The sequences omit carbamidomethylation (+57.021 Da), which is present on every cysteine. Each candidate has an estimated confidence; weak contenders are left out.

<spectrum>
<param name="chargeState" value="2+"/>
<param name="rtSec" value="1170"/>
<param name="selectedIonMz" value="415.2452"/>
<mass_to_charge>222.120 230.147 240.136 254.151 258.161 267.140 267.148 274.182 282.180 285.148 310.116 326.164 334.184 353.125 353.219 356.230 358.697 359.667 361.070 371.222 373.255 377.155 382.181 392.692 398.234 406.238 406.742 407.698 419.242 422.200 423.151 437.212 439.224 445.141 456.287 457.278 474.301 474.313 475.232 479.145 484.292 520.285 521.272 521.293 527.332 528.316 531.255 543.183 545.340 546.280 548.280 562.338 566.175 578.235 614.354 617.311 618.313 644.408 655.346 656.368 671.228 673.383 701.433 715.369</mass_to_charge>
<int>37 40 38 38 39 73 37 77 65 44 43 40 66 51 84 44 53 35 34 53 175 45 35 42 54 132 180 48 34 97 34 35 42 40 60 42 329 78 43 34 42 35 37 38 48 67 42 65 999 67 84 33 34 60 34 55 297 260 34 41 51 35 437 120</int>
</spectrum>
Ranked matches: {"QGVATVVR": "90%"}
Mods: none; Molecular formula: C35H64N12O11; Monoisotopic mass: 828.4818 Da; Mass error: -7.1 ppm; Cleavages seen: 6 of 7; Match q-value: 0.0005; Species: Caulobacter vibrioides; Order taken from the database: V7-R8
Marked peaks:
mz,ion
274.18,y2
373.26,y3
474.30,y4
545.34,y5
644.41,y6
701.43,y7
356.23,y3-NH3
456.29,y4-H2O
457.28,y4-NH3
527.33,y5-H2O
528.32,y5-NH3
267.15,b3-H2O
439.22,b5-H2O
406.24,parent-H2O++

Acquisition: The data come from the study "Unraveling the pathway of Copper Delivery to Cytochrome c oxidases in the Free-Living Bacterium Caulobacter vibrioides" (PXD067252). The analysed material came from Caulobacter vibrioides NA1000. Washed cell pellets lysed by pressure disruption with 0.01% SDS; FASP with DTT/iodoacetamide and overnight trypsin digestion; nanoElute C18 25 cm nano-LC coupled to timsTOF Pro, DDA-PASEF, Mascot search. Experimental condition: strain: NA1000; material: whole cells. The proteins underwent trypsin digestion. Data were collected on timsTOF Pro.